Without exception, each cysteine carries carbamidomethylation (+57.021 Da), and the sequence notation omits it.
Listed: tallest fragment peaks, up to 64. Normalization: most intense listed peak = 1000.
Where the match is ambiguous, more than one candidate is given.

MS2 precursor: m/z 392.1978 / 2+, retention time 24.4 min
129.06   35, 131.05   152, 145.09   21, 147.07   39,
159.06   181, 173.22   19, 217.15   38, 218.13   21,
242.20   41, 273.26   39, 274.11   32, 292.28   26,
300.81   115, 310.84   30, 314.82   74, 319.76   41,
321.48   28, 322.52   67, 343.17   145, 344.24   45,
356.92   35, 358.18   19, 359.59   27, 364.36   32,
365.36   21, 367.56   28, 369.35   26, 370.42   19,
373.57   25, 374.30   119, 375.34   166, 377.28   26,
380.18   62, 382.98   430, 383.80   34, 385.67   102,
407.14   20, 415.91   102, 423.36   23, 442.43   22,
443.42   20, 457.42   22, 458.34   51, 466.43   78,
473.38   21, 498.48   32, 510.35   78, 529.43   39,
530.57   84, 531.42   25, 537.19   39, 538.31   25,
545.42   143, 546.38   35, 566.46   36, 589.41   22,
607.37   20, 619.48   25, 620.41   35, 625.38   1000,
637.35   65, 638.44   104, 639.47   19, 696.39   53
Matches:
1. SADSYLK (confidence 99%)
Modifications: none
Monoisotopic mass: 782.3810 Da
Precursor mass error: +0.0 ppm
Cleavages seen: 5 of 6
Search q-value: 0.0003
Protein: Uncharacterized membrane protein YvbJ (yvbJ, O32247)
Residues: 372-378
Taxon: Bacillus subtilis
Neutral mass: 782.381 Da
Stretches of unproven order: Y5-L6
Peak identities: {"y5": 625.38, "prec-H2O²⁺": 382.98, "b2": 159.06, "a2": 131.05, "b4-H2O": 343.17, "y4": 510.35, "b6": 637.35, "y6": 696.39, "y2-H2O": 242.20, "y1": 147.07, "y3": 423.36, "y5-H2O": 607.37}

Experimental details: The sample analysed here came from Bacillus subtilis subsp. subtilis str. 168. Recorded for this sample: strain: 168 trp+; material: cells; extract: trypsin digest; method: LTQ Orbitrap Elite, CID. Enzymatic digestion was performed using trypsin. Dissociation method: CID. Fragment tolerance: 0.5 m/z.